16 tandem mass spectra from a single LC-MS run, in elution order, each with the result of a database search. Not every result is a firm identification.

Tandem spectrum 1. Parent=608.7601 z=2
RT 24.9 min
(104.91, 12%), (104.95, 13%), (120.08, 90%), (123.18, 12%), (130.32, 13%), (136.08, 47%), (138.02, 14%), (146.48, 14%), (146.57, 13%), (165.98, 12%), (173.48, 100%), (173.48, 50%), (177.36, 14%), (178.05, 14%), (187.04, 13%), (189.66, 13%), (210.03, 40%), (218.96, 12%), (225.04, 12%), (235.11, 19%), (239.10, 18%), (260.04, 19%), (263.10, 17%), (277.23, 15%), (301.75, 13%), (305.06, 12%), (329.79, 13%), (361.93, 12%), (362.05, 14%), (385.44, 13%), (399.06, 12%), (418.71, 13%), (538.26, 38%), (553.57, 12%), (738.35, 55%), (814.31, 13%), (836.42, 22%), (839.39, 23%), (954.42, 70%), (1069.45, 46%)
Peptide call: FDDTEAYAER
Chance of being right: 0.99
Other possibilities: -
Formula: C52H73N13O21; Calculated monoisotopic mass: 1215.5044 Da; Backbone bonds with an ion: 5 of 9; Protein: Iron-sulfur cluster-binding protein (DVU_2544, Q728Q9)
Peaks accounted for: 120.08 imm(F) | 136.08 imm(Y) | 235.11 a2 | 263.10 b2 | 538.26 y4 | 738.35 y6 | 839.39 y7 | 954.42 y8 | 1069.45 y9

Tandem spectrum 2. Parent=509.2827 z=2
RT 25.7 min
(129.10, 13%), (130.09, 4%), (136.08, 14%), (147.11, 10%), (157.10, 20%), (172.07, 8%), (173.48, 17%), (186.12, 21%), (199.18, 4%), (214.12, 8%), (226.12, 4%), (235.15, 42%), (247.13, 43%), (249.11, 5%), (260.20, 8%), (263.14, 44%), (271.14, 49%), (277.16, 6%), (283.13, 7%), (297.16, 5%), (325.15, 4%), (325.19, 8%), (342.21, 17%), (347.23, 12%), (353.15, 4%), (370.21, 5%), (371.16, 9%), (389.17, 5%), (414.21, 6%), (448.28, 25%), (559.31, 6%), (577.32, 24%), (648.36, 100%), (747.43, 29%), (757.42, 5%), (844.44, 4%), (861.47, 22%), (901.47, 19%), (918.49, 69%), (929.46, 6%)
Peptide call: VGNVAETSIK
Chance of being right: 0.99
Other possibilities: -
Formula: C43H76N12O16; Calculated monoisotopic mass: 1016.5502 Da; Backbone bonds with an ion: 9 of 9; Protein: Radical SAM domain protein (DVU_0182, Q72FN1)
Peaks accounted for: 129.10 a2 | 130.09 y1-NH3 | 147.11 y1 | 157.10 b2 | 172.07 internal-GN | 186.12 internal-NV-CO | 214.12 internal-NV | 260.20 y2 | 271.14 b3 | 342.21 a4 | 347.23 y3 | 370.21 b4 | 389.17 internal-AETS | 448.28 y4 | 559.31 y5-H2O | 577.32 y5 | 648.36 y6 | 747.43 y7 | 844.44 y8-NH3 | 861.47 y8 | 901.47 y9-NH3 | 918.49 y9

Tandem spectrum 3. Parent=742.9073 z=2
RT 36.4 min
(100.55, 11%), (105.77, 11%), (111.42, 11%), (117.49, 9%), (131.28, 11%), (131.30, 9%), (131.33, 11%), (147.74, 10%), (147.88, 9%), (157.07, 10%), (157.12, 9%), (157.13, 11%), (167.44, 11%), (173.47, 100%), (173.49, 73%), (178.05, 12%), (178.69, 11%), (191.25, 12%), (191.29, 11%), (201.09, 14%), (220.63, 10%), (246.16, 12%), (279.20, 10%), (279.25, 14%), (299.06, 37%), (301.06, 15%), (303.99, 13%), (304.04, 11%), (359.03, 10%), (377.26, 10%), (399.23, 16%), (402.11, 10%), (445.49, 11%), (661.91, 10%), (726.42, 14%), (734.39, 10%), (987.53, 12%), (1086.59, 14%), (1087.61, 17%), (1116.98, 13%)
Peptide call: AEVVVENGKVVDAR
Chance of being right: 0.90
Other possibilities: -
Formula: C63H109N19O22; Calculated monoisotopic mass: 1483.7995 Da; Backbone bonds with an ion: 4 of 13; Protein: Periplasmic [NiFe] hydrogenase large subunit (hysA, Q72AS3)
Peaks accounted for: 201.09 b2 | 246.16 y2 | 399.23 b4 | 734.39 precursor-NH3²⁺ | 987.53 y9 | 1086.59 y10

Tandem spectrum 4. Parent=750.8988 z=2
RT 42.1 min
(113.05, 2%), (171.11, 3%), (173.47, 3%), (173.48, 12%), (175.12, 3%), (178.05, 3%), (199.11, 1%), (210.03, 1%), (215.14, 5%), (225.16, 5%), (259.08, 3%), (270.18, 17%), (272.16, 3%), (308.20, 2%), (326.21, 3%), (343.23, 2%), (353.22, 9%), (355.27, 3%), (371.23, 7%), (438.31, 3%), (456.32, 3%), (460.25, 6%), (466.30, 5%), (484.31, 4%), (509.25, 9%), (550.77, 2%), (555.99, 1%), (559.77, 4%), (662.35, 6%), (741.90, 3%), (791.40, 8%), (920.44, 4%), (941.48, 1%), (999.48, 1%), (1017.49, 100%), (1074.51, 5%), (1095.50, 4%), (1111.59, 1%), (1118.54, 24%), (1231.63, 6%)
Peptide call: LGVLTPEETTPSTR
Chance of being right: 0.99
Other possibilities: -
Formula: C64H109N17O24; Calculated monoisotopic mass: 1499.7831 Da; Backbone bonds with an ion: 9 of 13; Protein: Glycosyl transferase, group 2 family protein (DVU_2992, Q726W4)
Peaks accounted for: 171.11 b2 | 175.12 y1 | 199.11 internal-TP | 215.14 internal-LT | 270.18 b3 | 371.23 internal-GVLT | 456.32 a5 | 460.25 y4 | 466.30 b5-H2O | 484.31 b5 | 509.25 y9²⁺ | 550.77 y10-H2O²⁺ | 559.77 y10²⁺ | 662.35 y6 | 741.90 precursor-H2O²⁺ | 791.40 y7 | 920.44 y8 | 999.48 y9-H2O | 1017.49 y9 | 1118.54 y10 | 1231.63 y11

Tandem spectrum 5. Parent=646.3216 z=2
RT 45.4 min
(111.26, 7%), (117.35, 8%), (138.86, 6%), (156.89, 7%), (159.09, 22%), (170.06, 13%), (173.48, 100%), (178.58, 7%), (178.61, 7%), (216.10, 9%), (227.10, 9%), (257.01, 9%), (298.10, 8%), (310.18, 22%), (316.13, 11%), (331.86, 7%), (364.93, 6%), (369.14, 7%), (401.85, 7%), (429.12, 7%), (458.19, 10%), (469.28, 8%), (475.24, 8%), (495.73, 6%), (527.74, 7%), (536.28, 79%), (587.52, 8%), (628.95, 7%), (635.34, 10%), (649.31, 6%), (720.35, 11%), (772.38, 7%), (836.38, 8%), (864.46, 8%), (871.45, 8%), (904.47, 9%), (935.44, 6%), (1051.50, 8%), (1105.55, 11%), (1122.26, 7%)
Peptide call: WEQNVVPEYK
Chance of being right: 0.99
Other possibilities: -
Formula: C60H86N14O18; Calculated monoisotopic mass: 1290.6245 Da; Backbone bonds with an ion: 5 of 9; Protein: Cytochrome c family protein (DVU_3144, Q726G4)
Peaks accounted for: 159.09 imm(W) | 310.18 y2 | 316.13 b2 | 536.28 y4 | 635.34 y5 | 1105.55 y9

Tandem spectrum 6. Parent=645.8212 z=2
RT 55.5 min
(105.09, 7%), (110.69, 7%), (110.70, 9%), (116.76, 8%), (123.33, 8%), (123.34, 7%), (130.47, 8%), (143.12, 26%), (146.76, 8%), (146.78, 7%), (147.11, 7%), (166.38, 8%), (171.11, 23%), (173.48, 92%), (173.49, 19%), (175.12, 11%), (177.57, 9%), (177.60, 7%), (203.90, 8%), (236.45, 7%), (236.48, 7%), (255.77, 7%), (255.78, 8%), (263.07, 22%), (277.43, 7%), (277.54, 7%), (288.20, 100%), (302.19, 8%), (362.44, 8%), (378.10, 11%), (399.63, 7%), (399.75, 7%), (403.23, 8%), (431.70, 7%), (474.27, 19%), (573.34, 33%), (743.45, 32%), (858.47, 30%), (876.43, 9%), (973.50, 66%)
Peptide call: GLM(+15.99)DDVAVADIR
Chance of being right: 0.99
Other possibilities: -
Formula: C53H91N15O20S; Calculated monoisotopic mass: 1289.6286 Da; Backbone bonds with an ion: 9 of 11; Protein: ATP synthase subunit alpha (atpA, Q72E02)
Peaks accounted for: 143.12 a2 | 171.11 b2 | 175.12 y1 | 263.07 internal-M(+15.99)D | 288.20 y2 | 378.10 internal-M(+15.99)DD | 403.23 y3 | 474.27 y4 | 573.34 y5 | 743.45 y7 | 858.47 y8 | 973.50 y9

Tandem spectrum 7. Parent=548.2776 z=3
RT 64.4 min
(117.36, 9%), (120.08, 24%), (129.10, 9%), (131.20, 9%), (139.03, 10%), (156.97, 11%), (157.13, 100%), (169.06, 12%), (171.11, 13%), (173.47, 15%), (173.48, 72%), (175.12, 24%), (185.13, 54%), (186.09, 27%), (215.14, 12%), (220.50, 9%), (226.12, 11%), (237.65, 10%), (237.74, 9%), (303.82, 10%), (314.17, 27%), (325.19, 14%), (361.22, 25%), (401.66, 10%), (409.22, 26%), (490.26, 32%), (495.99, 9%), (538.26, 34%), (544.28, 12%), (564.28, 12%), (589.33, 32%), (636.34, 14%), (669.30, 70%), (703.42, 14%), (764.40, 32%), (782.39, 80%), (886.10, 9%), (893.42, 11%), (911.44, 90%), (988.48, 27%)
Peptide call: ANADAIVSHSLSGSSAR
Chance of being right: 0.90
Other possibilities: -
Formula: C66H111N23O26; Calculated monoisotopic mass: 1641.8071 Da; Backbone bonds with an ion: 7 of 16; Protein: Pyruvate kinase (pyk, Q728T8)
Peaks accounted for: 169.06 b2-NH3 | 175.12 y1 | 186.09 b2 | 538.26 b6-H2O | 544.28 y11²⁺ | 564.28 y6 | 636.34 y13²⁺ | 764.40 y8 | 988.48 y10

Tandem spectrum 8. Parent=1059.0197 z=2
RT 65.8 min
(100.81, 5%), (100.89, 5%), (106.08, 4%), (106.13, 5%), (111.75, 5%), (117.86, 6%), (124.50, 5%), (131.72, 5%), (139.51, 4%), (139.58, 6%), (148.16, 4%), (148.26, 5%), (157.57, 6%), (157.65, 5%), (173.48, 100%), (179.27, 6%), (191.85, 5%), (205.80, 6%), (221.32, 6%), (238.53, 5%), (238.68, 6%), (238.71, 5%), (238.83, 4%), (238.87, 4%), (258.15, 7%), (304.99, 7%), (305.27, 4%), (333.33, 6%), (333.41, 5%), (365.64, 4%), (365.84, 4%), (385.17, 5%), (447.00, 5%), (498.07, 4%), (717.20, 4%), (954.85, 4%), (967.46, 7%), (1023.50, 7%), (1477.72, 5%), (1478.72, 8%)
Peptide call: LAPEGTAPAASGAPTDFSGMIR
Chance of being right: 0.60
Other possibilities: -
Peaks accounted for: 1023.50 b12 | 1477.72 y15 | 1478.72 y15 isotope

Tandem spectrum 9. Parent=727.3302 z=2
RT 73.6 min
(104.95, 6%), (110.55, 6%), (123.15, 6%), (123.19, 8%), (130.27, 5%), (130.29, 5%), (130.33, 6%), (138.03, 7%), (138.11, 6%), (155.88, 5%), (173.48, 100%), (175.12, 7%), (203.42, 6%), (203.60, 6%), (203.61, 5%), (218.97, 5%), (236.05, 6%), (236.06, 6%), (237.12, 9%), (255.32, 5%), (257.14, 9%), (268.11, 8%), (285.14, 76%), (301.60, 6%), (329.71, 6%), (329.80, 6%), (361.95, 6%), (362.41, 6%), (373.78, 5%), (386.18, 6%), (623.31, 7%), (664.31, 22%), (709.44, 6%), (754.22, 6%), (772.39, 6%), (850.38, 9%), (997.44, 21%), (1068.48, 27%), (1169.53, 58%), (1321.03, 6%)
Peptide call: FHTAFADTDLC(+57.02)R
Chance of being right: 0.99
Other possibilities: -
Formula: C63H92N18O20S; Calculated monoisotopic mass: 1452.6456 Da; Backbone bonds with an ion: 6 of 11; Protein: Glycosyl transferase, group 2 family protein (DVU_2059, Q72AD8)
Peaks accounted for: 175.12 y1 | 257.14 a2 | 285.14 b2 | 386.18 b3 | 664.31 y5 | 850.38 y7 | 997.44 y8 | 1068.48 y9 | 1169.53 y10

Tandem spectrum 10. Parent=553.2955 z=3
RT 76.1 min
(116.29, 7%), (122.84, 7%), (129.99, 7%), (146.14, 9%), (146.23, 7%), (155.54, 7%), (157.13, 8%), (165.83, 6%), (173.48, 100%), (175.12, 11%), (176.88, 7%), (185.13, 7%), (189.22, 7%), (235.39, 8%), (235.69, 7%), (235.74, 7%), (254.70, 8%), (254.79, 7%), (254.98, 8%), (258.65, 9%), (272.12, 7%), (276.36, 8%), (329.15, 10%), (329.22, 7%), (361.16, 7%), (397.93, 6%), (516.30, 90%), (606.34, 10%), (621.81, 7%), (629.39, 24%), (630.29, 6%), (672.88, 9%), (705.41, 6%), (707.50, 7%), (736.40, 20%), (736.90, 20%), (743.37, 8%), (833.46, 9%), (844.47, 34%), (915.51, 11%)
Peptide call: AGSQTGQLASQLPLMR
Chance of being right: 0.90
Other possibilities: -
Formula: C69H120N22O23S; Calculated monoisotopic mass: 1656.8617 Da; Backbone bonds with an ion: 6 of 15; Protein: HD domain/sensory box protein (DVU_1020, Q72DA9)
Peaks accounted for: 175.12 y1 | 258.65 y4²⁺ | 516.30 y4 | 629.39 y5 | 630.29 b7 | 743.37 b8 | 844.47 y7 | 915.51 y8

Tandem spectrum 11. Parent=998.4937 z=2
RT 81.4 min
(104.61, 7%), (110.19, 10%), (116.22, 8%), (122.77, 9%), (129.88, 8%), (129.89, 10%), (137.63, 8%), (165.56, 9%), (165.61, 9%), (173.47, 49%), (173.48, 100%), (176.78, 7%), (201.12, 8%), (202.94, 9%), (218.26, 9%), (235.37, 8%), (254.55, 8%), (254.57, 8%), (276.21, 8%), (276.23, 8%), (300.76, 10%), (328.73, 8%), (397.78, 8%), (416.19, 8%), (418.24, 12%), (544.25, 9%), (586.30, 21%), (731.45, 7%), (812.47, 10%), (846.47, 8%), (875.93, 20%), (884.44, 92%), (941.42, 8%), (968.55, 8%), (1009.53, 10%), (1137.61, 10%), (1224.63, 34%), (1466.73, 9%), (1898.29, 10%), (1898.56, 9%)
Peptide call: DIPGFNQSQYDTLVATAR
Chance of being right: 0.90
Other possibilities: -
Formula: C87H134N24O30; Calculated monoisotopic mass: 1994.9698 Da; Backbone bonds with an ion: 8 of 17; Protein: Type III secretion system protein, IpaC family, putative (DVUA0111, Q72WH8)
Peaks accounted for: 201.12 a2 | 416.19 internal-PGFN | 418.24 y4 | 544.25 internal-PGFNQ | 731.45 y7 | 846.47 y8 | 875.93 y16-NH3²⁺ | 884.44 y16²⁺ | 1009.53 y9 | 1137.61 y10 | 1224.63 y11 | 1466.73 y13

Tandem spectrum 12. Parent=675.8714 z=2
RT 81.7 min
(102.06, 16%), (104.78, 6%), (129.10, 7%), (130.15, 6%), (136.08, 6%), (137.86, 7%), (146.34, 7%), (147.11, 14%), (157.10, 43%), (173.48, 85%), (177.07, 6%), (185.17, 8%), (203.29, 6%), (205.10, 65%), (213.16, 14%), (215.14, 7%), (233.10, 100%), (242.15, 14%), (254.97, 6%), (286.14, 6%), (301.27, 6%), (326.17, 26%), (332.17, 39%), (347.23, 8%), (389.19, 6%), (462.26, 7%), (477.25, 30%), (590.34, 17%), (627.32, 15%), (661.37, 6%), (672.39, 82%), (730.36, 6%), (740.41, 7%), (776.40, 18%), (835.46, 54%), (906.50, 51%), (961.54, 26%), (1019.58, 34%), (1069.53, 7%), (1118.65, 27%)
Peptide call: TMVLAYPLDLSK
Chance of being right: 0.99
Other possibilities: -
Formula: C62H103N13O18S; Calculated monoisotopic mass: 1349.7265 Da; Backbone bonds with an ion: 9 of 11; Protein: FG-GAP repeat protein (DVU_3190, Q725K4)
Peaks accounted for: 129.10 y1-H2O | 136.08 imm(Y) | 147.11 y1 | 185.17 internal-VL-CO | 205.10 a2 | 213.16 internal-VL | 233.10 b2 | 326.17 internal-PLD | 332.17 b3 | 347.23 y3 | 462.26 y4 | 672.39 y6 | 776.40 b7 | 835.46 y7 | 906.50 y8 | 1019.58 y9 | 1118.65 y10

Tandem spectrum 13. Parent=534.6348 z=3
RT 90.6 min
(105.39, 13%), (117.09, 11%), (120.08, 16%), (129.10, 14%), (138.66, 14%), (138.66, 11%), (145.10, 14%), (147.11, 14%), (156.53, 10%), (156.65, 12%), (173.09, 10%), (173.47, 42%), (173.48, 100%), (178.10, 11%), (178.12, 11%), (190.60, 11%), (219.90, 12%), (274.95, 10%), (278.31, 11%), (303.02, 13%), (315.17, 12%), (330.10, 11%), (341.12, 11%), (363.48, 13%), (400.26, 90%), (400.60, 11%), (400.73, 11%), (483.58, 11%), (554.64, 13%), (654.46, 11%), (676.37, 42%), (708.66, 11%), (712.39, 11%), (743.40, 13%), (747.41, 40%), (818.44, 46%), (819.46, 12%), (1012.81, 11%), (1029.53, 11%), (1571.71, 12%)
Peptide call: TAAAILSGVAAFEPGVK
Chance of being right: 0.90
Other possibilities: -
Formula: C73H120N18O22; Calculated monoisotopic mass: 1600.8825 Da; Backbone bonds with an ion: 7 of 16; Protein: Cobyrinate a,c-diamide synthase (cobB-1, Q72F13)
Peaks accounted for: 120.08 imm(F) | 129.10 y1-H2O | 145.10 a2 | 147.11 y1 | 173.09 b2 | 315.17 b4 | 400.26 y4 | 676.37 y6 | 747.41 y7 | 818.44 y8

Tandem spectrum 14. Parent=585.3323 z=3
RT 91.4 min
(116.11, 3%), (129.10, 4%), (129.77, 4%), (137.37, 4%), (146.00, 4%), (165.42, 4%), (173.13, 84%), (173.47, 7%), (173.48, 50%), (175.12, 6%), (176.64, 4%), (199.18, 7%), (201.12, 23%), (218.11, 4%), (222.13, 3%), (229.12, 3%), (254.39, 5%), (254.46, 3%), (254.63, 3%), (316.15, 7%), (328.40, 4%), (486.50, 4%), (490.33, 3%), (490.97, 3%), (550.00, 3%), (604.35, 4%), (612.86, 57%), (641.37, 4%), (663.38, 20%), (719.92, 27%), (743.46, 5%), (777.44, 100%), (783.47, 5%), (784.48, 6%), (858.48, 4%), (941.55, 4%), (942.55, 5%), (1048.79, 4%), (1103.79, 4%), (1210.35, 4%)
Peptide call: TVDLTPLGVDVEALRR
Chance of being right: 0.90
Other possibilities: -
Formula: C76H132N22O25; Calculated monoisotopic mass: 1752.9734 Da; Backbone bonds with an ion: 7 of 15; Protein: Aminotransferase, classes I and II (DVU_2364, Q729I6)
Peaks accounted for: 173.13 a2 | 175.12 y1 | 201.12 b2 | 229.12 internal-DL | 316.15 b3 | 604.35 y11-NH3²⁺ | 612.86 y11²⁺ | 663.38 y12²⁺ | 719.92 y13²⁺ | 743.46 y6 | 777.44 y14²⁺ | 858.48 y7

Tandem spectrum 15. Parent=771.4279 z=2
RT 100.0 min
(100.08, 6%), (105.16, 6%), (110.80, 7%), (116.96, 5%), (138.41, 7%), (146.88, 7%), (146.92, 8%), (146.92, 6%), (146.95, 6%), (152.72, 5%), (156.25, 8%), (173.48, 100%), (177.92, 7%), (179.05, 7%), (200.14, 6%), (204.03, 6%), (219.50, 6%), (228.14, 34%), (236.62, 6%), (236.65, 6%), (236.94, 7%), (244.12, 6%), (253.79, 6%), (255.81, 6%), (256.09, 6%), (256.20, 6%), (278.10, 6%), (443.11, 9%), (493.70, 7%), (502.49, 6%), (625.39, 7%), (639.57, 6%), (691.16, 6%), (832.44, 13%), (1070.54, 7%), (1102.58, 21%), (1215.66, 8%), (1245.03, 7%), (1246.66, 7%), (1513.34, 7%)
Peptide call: INVLGNVIALEAC(+57.02)R
Chance of being right: 0.90
Other possibilities: -
Formula: C66H116N20O20S; Calculated monoisotopic mass: 1540.8395 Da; Backbone bonds with an ion: 4 of 13; Protein: NAD-dependent epimerase/dehydratase family protein (DVU_0342, Q72F72)
Peaks accounted for: 200.14 a2 | 228.14 b2 | 832.44 y7 | 1102.58 y10 | 1215.66 y11

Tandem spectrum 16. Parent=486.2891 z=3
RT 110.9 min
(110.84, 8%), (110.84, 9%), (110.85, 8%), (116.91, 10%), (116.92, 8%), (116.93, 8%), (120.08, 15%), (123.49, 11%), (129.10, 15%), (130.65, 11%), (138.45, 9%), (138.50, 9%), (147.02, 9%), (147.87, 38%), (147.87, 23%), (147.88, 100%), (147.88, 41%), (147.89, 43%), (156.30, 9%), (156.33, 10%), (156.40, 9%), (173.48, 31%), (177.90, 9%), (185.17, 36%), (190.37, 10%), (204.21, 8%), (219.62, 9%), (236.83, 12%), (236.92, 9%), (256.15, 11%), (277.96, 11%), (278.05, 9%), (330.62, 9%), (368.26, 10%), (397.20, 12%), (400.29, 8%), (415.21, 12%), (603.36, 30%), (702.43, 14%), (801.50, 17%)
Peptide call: VLEEGKVVFAPLR
Chance of being right: 0.90
Other possibilities: -
Formula: C68H113N17O18; Calculated monoisotopic mass: 1455.8449 Da; Backbone bonds with an ion: 3 of 12; Protein: HD domain/sensory box protein (DVU_1020, Q72DA9)
Peaks accounted for: 120.08 imm(F) | 185.17 a2 | 603.36 y5 | 702.43 y6 | 801.50 y7

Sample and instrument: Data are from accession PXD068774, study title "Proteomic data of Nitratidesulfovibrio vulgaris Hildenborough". Species: Nitratidesulfovibrio vulgaris str. Hildenborough. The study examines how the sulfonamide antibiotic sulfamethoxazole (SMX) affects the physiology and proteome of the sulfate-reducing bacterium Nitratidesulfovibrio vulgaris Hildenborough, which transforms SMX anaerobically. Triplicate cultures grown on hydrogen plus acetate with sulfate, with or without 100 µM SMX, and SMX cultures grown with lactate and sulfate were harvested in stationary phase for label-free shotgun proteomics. Experimental condition: strain: Hildenborough DSM 644; material: whole cell pellet; treatment: no sulfamethoxazole; dose: 0 µM; medium: hydrogen, acetate, sulfate; time: day 31, late stationary phase; extract: tryptic digest of crude extract. Proteins were cut into peptides with trypsin. The instrument in this experiment was Orbitrap Fusion; ions were fragmented by HCD.